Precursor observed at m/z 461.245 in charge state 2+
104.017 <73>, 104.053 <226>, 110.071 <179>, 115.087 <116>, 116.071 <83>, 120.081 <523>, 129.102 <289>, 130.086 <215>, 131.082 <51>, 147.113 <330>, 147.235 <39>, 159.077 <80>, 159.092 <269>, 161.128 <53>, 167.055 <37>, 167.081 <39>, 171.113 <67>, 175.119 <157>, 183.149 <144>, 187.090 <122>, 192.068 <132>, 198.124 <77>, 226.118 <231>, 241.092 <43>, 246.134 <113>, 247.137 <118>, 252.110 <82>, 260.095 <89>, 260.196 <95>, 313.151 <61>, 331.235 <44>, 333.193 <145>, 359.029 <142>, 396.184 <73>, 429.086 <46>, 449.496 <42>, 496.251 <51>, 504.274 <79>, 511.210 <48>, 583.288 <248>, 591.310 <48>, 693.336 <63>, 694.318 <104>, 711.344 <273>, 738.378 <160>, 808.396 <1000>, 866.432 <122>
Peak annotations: {"y1": 147.11, "y2": 333.19, "y3": 496.25, "y4": 583.29, "y5": 711.34, "y6": 808.40, "y1-18": 129.10, "y1-17": 130.09, "y5-18": 693.34, "y5-17": 694.32, "y6-17^2": 396.18, "a2": 183.15, "internal-PQ-28": 198.12, "internal-PQ": 226.12, "internal-PQS": 313.15, "imm(W)": 159.09}
Interpretation: LPQSYWK (0.99)
Elemental formula: C45H64N10O11 | Bonds covered: 6 of 6 | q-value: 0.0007 | Measured neutral mass: 920.475 Da

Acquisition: The sample was obtained from Bacillus subtilis subsp. subtilis str. 168. Sample conditions: strain: 168. The protein sample was treated with trypsin for digestion. Instrument for these spectra: Q Exactive.